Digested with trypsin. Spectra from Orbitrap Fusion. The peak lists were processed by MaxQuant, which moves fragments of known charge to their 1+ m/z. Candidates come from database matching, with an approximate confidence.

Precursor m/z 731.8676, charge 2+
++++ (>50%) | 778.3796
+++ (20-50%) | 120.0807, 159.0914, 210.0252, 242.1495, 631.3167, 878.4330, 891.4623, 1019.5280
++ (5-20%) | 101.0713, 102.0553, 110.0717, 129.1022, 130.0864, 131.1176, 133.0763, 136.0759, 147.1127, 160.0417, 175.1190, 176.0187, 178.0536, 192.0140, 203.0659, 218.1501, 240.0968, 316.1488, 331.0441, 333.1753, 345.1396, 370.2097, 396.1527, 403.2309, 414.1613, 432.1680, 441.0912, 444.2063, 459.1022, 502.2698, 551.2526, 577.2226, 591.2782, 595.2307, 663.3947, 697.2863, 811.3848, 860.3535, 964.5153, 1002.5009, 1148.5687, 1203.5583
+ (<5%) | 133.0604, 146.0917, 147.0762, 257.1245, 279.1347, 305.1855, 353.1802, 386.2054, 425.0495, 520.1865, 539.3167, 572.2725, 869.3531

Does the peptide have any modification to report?
No.

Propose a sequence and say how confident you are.
SDLQQLFENNVR
Certainty: firm

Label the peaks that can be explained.
y1+ (175.12), y4+ (502.27), y5+ (631.32), y6+ (778.38), y7+ (891.46), y8+ (1019.53), b2+ (203.07), b3+ (316.15), b4+ (444.21), b5+ (572.27), y8-NH3+ (1002.50), int LQQ (370.21), imm. Q (101.07), imm. E (102.06), imm. F (120.08)

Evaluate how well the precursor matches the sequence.
The calculated value is m/z 731.8679, and the resulting error is -0.4 ppm.

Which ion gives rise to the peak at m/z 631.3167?
The identity of the m/z 631.3167 peak is y5+: the last 5 residues (ENNVR), charge 1+.

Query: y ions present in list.
y1, y4, y5, y6, y7 and y8.

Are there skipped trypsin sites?
None.